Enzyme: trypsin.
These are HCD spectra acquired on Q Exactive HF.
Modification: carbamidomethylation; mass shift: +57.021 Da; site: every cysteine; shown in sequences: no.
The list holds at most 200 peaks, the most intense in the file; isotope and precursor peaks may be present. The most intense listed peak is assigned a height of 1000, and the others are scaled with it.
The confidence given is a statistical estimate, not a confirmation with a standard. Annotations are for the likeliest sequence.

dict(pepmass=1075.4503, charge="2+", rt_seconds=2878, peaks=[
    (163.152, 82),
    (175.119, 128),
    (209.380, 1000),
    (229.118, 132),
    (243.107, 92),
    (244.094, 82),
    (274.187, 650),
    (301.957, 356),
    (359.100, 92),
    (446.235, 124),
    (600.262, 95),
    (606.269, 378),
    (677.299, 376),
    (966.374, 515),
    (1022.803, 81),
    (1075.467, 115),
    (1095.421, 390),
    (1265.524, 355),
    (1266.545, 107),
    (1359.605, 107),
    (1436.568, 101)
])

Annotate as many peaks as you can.
175.12 [y1 +R]; 274.19 [y2 +V]; 446.24 [y4 +GD]; 606.27 [y5 +C]; 677.30 [y6 +A]; 966.37 [y8 +CE]; 1095.42 [y9 +E]; 1265.52 [y11 +GL]; 229.12 [b2 +VE]; 600.26 [b5 +ENQ]; 243.11 [internal NQ]; 244.09 [internal EN]

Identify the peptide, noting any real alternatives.
VEENQNGNGLECEACGDVR
Estimated confidence: 0.99

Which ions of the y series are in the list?
y1, y2, y4, y5, y6, y8, y9 and y11.

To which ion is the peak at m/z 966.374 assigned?
The signal at m/z 966.374 corresponds to y8, namely the last 8 residues (CEACGDVR), charge 1+.